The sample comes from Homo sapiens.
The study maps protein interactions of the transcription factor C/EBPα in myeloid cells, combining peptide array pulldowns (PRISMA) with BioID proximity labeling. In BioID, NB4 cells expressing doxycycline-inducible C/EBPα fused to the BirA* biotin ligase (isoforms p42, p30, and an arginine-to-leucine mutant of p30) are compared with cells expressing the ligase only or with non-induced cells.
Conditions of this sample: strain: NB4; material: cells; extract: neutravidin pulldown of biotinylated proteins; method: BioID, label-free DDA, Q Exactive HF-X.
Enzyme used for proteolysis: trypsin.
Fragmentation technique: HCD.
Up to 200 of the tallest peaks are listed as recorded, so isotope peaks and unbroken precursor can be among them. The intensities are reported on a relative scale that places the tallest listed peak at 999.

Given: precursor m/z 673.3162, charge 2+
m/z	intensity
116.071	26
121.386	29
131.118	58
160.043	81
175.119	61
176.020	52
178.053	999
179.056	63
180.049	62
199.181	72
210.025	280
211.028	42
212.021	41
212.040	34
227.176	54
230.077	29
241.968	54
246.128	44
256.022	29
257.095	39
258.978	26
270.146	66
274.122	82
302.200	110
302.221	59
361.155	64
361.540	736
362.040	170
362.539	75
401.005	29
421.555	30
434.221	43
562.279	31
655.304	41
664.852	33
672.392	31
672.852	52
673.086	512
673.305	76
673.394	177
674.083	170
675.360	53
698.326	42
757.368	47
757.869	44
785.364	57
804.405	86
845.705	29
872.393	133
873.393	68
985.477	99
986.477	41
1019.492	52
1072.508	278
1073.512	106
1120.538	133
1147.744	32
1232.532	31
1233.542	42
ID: IC[Carbamidomethyl]SLSSSLYC[Carbamidomethyl]R (99%)
Modifications: carbamidomethylation on C2 and carbamidomethylation on C10; Share of listed intensity explained: 19%; Bonds covered: 7 of 10; From protein: Schlafen family member 13 (SLFN13, Q68D06); Location: 127-137; Species: Homo sapiens
Annotated peaks: y1 at 175.119, a2 at 246.128, b2 at 274.122, b3 at 361.155, y5 at 698.326, y6 at 785.364, y7 at 872.393, y7 iso1 at 873.393, y8 at 985.477, y8 iso1 at 986.477, y9 at 1072.508, y9 iso1 at 1073.512, y10 at 1232.532, y10 iso1 at 1233.542